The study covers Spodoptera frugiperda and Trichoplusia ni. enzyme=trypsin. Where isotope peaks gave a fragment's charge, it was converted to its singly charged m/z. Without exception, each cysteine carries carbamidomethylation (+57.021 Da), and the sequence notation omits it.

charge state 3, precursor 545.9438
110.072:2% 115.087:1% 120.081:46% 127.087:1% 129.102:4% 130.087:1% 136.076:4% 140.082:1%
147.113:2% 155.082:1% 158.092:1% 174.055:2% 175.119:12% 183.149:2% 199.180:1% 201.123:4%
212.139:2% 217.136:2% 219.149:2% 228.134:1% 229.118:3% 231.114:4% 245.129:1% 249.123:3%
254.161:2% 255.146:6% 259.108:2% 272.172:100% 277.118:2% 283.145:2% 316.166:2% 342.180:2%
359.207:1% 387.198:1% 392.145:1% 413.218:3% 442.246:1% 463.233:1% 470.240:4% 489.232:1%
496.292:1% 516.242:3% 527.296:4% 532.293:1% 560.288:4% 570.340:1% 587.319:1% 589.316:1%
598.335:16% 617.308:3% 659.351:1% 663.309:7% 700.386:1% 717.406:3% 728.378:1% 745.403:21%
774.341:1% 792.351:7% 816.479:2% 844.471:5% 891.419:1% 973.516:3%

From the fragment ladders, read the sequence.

The neutral mass is 1634.810 Da for the 3+ precursor at m/z 545.9438.

y series (read from the C-terminus; start 19.018, water plus a proton):
y1 175.119: +156.101 = R
y2 272.172: +97.053 = P
y3 387.198: +115.026 = D
y4 516.242: +129.044 = E
y5 663.309: +147.067 = F
y6 792.351: +129.042 = E
y7 891.419: +99.068 = V
Beyond the last y ion, up to the whole peptide (MH+): 744.40 = an open gap

b ions in order from the N-terminus, measured from a proton (1.007):
b? 527.296: +526.289 = an open gap
b? 598.335: +71.039 = A
b? 745.403: +147.068 = F
b? 844.471: +99.068 = V
b? 973.516: +129.045 = E

From these steps alone: {526.289}AFVEFEDPR.

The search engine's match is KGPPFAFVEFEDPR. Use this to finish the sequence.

Gap 526.289 -> KGPPF (526.290)
Peptide mass: 1634.809 Da (calculated).

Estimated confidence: 99%
Labelled peaks:
immonium F	120.081
int. GP-CO	127.087
int. GP	155.082
y1-NH3	158.092
y1	175.119
int. VE-CO	201.123
int. PF-CO	217.136
int. VE	229.118
int. PF	245.129
int. EF-CO	249.123
y2-H2O	254.161
y2-NH3	255.146
int. EF-H2O	259.108
y2	272.172
int. EF	277.118
int. PFA	316.166
int. PPF	342.180
y3	387.198
int. FED	392.145
int. PPFA	413.218
int. PFAF	463.233
y4	516.242
b5	527.296
int. PPFAF	560.288
a6	570.340
b6	598.335
int. PPFAFV	659.351
y5	663.309
a7	717.406
b7-NH3	728.378
b7	745.403
y6-H2O	774.341
y6	792.351
a8	816.479
b8	844.471
y7	891.419
b9	973.516